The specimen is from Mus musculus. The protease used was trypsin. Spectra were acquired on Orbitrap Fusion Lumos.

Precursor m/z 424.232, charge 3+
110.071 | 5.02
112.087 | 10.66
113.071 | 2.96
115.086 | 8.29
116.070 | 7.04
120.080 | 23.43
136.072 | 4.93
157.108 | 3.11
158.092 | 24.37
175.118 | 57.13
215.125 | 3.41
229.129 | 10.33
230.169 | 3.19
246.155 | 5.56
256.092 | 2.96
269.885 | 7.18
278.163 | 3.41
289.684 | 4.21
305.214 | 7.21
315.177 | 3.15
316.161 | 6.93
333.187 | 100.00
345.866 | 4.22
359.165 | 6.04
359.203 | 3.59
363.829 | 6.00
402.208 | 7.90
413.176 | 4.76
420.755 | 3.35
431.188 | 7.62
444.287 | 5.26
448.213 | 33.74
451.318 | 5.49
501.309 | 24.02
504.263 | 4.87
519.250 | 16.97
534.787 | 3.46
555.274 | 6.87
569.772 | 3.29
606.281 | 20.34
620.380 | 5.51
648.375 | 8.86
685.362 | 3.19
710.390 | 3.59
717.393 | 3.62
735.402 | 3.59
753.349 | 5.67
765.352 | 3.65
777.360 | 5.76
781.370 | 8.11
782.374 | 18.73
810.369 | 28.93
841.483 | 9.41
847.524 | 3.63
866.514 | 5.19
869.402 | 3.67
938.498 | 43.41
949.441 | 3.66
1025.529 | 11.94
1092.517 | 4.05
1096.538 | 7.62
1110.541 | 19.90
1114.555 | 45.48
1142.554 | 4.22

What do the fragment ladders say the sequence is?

With a charge of 3+, the precursor at m/z 424.232 amounts to 1269.674 Da as a neutral molecule.

The y-ion series, read from the C-terminus, with a start of 19.018 (water plus a proton):
y1 175.118: +156.100 = R
y2 246.155: +71.037 = A
y3 333.187: +87.032 = S
y4 448.213: +115.026 = a mass that would fit D
y5 519.250: +71.037 = A
y6 606.281: +87.031 = S
y7 753.349: +147.068 = F
y8 810.369: +57.020 = G
From the end of the y ladder to the whole peptide (MH+): 460.31 = R with the terminal +304.21

Reading the b ions from the N-terminus, with a proton (1.007) as the start:
b(n) 938.498: +937.491 = an unassigned stretch
b(n) 1025.529: +87.031 = S
Step from the final b ion to the whole peptide (MH+ - H2O): 227.14 = a gap that may be A + R, or L/I + N, or Q + V (this step gives no order)

Together the steps give [+304.2071]-RGFSA[115.026]SAR, with each open stretch written as its mass.

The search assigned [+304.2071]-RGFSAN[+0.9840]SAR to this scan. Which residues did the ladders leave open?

The gap of 115.026 is N[+0.9840], calculated 115.027.
Whole peptide: calculated 1269.675 Da, measured 1269.674.

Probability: 0.99
Fragment assignments:
  112.09 imm R-NH3
  120.08 imm F
  157.11 y1-H2O
  158.09 y1-NH3
  175.12 y1
  229.13 y2-NH3
  246.16 y2
  305.21 whole tag
  315.18 y3-H2O
  316.16 y3-NH3
  333.19 y3
  431.19 y4-NH3
  448.21 y4
  501.31 b2-NH3
  504.26 b7-H2O(2+)
  519.25 y5
  606.28 y6
  648.38 b3-NH3
  735.40 b4-NH3
  753.35 y7
  810.37 y8
  938.50 b6
  1025.53 b7